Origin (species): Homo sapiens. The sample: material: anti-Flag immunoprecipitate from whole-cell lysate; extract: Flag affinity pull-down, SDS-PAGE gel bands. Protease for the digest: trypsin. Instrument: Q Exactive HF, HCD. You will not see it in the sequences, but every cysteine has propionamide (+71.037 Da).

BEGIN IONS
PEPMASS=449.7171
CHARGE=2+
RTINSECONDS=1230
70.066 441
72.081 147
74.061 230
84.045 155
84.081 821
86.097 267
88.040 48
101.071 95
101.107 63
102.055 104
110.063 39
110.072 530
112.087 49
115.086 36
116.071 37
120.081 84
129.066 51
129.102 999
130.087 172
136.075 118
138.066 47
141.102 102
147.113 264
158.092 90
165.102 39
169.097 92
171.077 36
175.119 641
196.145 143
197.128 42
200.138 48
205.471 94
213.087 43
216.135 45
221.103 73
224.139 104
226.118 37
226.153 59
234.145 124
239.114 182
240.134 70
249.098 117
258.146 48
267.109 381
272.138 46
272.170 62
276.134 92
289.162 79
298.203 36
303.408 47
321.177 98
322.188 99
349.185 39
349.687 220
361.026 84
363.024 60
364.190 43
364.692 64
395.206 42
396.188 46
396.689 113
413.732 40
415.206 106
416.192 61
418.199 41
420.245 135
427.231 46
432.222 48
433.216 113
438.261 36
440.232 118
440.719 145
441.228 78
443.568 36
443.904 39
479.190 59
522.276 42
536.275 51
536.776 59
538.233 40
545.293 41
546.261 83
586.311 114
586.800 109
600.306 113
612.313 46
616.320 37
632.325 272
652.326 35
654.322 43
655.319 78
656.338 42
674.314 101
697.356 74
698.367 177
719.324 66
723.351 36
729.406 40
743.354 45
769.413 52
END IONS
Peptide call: HEPDVSSK, 99%
Formula: C37H59N11O15
Monoisotopic mass: 897.4192 Da
Cleavages seen: 5 of 7
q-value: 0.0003
From protein: Cilia- and flagella-associated protein 97 (CFAP97, Q9P2B7)
Position in protein: 315-322
Organism: Homo sapiens
Precursor neutral mass: 897.420 Da
Residues the ladder does not order: H1-E2, P3-D4
Annotation:
  70.066 imm. P
  72.081 imm. V
  84.045 imm. E-H2O
  84.081 imm. K-NH3
  88.040 imm. D
  101.107 imm. K
  102.055 imm. E
  110.072 imm. H
  129.102 y1-H2O
  130.087 y1-NH3
  147.113 y1
  216.135 y2-H2O
  234.145 y2
  239.114 a2
  249.098 b2-H2O
  267.109 b2
  321.177 y3
  420.245 y4
  479.190 b4
  632.325 y6
  743.354 y7-H2O